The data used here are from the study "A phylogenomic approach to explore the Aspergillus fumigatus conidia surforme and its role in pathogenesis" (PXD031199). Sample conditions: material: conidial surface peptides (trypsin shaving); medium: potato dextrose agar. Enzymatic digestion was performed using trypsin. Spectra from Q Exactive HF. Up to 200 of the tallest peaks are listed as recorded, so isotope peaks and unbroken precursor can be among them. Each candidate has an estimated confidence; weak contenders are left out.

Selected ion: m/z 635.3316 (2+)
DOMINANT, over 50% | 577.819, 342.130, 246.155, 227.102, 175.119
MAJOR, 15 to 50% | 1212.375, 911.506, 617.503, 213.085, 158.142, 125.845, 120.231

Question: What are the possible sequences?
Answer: DPEVVAQREAR (secure, 99%)

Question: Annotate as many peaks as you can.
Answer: y1 = 175.119, b2 = 213.085, int PE = 227.102, y2 = 246.155, b3 = 342.130, y10²⁺ = 577.819, y8-NH3 = 911.506

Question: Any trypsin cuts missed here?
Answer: Missed cleavages: 1; C-terminal to R8.

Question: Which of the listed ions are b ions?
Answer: b2 and b3.